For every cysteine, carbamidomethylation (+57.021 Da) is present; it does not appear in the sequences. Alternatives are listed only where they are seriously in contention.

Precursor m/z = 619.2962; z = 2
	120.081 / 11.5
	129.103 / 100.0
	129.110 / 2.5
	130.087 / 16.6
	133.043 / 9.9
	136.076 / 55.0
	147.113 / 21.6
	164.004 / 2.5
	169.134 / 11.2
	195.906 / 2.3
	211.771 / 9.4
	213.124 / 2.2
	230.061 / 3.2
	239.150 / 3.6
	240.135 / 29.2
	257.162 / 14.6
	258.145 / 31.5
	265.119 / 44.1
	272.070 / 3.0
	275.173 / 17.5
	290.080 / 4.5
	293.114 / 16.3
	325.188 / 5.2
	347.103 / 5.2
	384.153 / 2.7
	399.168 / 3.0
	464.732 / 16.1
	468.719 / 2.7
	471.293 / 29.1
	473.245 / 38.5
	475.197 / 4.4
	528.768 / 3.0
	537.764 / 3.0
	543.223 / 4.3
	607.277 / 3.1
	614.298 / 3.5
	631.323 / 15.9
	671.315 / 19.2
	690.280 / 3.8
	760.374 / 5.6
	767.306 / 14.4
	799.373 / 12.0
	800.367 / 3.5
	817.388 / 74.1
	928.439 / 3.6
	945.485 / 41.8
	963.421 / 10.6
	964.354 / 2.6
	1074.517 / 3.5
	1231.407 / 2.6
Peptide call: YEKGECPVQK
How sure: almost certain, 99%
Calculated monoisotopic mass: 1236.5809 Da | Precursor mass error: -2.4 ppm | Explained intensity: 84% | Cleavages seen: 8 of 9 | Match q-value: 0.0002 | Protein's organism: Clostridioides difficile | Order not shown by the fragments: P7-V8
Labelled peaks: 147.11: y1 +K | 275.17: y2 +Q | 471.29: y4 +PV | 631.32: y5 +C | 760.37: y6 +E | 817.39: y7 +G | 945.49: y8 +K | 473.25: y8++ | 1074.52: y9 +E | 537.76: y9++ | 293.11: b2 +YE | 607.28: b5 +KGE | 767.31: b6 +C | 384.15: b6++ | 963.42: b8 +PV | 129.10: y1-H2O | 130.09: y1-NH3 | 257.16: y2-H2O | 258.15: y2-NH3 | 614.30: y5-NH3 | 799.37: y7-H2O | 800.37: y7-NH3 | 464.73: y8-NH3++ | 528.77: y9-H2O++ | 265.12: a2 | 272.07: EC-H2O internal | 290.08: EC internal | 325.19: PVQ internal | 347.10: GEC internal | 475.20: KGEC internal | 133.04: immonium C(cam) | 136.08: immonium Y

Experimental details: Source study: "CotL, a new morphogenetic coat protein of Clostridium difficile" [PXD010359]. This one is from Clostridioides difficile 630. Proteins were digested with trypsin. Fragmentation was carried out by HCD, with Q Exactive HF as the instrument.